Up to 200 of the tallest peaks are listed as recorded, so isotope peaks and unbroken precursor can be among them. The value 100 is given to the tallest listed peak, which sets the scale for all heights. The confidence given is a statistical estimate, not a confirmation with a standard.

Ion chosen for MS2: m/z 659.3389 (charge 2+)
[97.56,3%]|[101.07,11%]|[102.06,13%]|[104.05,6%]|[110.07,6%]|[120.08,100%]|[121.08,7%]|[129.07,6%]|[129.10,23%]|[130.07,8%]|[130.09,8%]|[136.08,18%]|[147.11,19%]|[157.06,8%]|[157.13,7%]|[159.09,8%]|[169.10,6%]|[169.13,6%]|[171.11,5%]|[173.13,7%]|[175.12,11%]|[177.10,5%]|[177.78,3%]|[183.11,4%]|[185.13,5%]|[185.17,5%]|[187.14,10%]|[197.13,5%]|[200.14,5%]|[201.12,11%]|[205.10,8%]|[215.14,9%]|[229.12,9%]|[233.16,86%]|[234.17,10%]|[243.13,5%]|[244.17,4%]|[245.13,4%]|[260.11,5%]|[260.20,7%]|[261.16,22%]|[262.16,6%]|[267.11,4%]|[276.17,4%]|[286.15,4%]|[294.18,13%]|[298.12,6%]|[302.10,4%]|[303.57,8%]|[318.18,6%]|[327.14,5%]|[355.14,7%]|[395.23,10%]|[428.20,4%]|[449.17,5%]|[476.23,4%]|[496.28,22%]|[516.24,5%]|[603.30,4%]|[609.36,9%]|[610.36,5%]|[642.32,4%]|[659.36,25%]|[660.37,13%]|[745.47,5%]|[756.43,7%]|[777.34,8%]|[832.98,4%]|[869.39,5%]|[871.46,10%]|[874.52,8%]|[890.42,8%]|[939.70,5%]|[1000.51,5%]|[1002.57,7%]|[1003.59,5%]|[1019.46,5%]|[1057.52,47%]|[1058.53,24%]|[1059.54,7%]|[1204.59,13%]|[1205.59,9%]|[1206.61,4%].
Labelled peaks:
m/z 120.08: Imm-F
m/z 233.16: a2
m/z 1057.52: y9
m/z 1058.53: y9 M+1
m/z 129.10: y1-H2O
m/z 261.16: b2
m/z 496.28: y4
m/z 147.11: y1
m/z 102.06: Imm-E
m/z 1204.59: y10
m/z 294.18: y2
m/z 234.17: a2 M+1
m/z 871.46: y7
m/z 395.23: y3
m/z 187.14: internal IT-CO
m/z 1205.59: y10 M+1
m/z 609.36: y5
m/z 215.14: internal IT
m/z 205.10: internal FG
m/z 130.09: y1-NH3
m/z 121.08: Imm-F M+1
m/z 1059.54: y9 M+2
m/z 756.43: y6
m/z 318.18: b3
m/z 262.16: b2 M+1
m/z 197.13: internal IT-H2O
m/z 1000.51: y8
m/z 449.17: internal FGED
m/z 177.10: internal FG-CO
m/z 610.36: y5 M+1
m/z 276.17: y2-H2O
m/z 302.10: internal GED
Assignment: IFGEDFITTFK, 99%
Modifications: none
Molecular formula: C64H92N12O18
Species: Bos taurus
Residues the ladder does not order: none

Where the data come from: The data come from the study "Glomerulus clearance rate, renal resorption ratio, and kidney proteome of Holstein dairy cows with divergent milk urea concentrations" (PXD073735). Source organism: Bos taurus. Experimental condition: strain: German Holstein; material: kidney cortex and medulla; medium: total mixed ration, 15% crude protein. The proteins underwent trypsin digestion. Spectra were acquired on Q Exactive HF.